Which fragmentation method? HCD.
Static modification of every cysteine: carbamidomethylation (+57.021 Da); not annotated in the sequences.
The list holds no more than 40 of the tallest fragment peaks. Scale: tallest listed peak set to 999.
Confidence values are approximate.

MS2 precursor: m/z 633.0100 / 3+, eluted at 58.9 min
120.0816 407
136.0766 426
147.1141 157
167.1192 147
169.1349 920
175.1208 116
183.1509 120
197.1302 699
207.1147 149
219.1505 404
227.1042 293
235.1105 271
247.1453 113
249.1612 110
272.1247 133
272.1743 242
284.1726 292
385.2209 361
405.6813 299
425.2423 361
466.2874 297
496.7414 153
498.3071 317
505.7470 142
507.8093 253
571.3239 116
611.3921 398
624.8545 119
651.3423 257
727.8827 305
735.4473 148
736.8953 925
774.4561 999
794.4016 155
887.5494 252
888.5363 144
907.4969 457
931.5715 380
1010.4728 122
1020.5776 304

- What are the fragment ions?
  147.1141 → y1
284.1726 → y2
385.2209 → y3
498.3071 → y4
611.3921 → y5
774.4561 → y6
887.5494 → y7
736.8953 → y13 2+
794.4016 → y14 2+
197.1302 → b2
425.2423 → b4
651.3423 → b6
1010.4728 → b10
571.3239 → y10-H2O 2+
727.8827 → y13-H2O 2+
169.1349 → a2
227.1042 → PE internal
136.0766 → imm Y

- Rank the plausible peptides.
  PVIDPESGNTLYILTHK (0.99)

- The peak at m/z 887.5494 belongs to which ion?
  At m/z 887.5494 the ion is y7, which denotes the last 7 residues (LYILTHK), charge 1+.